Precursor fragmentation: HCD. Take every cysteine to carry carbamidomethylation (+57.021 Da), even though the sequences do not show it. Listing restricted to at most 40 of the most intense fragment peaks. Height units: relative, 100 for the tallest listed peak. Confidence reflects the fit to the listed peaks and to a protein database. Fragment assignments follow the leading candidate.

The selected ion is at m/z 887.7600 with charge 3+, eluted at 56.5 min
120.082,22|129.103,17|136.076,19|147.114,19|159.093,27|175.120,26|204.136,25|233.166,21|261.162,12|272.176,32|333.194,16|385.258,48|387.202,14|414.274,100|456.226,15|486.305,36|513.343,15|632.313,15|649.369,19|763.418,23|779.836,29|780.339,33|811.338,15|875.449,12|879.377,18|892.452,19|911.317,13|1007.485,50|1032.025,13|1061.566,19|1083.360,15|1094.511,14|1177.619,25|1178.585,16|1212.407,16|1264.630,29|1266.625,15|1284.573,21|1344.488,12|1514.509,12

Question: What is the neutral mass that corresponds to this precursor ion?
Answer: Result 2660.258 Da; calc: (m/z − 1.00728) × 3.

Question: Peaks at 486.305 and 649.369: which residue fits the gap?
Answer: The separation is 163.064, consistent with tyrosine (Y) at residue mass 163.063.

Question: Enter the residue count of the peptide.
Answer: Length: 23 residues.

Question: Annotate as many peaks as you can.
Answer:
1007.485 → y(8)
385.258 → y(3)
486.305 → y(4)
272.176 → a(2)
1264.630 → y(11)
159.093 → Imm-W
175.120 → y(1)
763.418 → y(6)
1284.573 → b(11)
892.452 → y(7)
649.369 → y(5)
136.076 → Imm-Y
456.226 → b(4)-H2O
387.202 → b(3)
1094.511 → y(19)^2+

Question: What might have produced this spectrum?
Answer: WISSPPN(+0.98)GWEEISGLDENYTPIR (prob. 98%)

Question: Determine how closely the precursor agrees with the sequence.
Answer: The calculated value is m/z 887.7538, and the resulting error is +7.0 ppm.

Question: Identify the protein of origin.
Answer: Ephrin type-A receptor 7 (EPHA7, Q15375), residues 47 to 69.

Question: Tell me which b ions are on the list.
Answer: b3 and b11.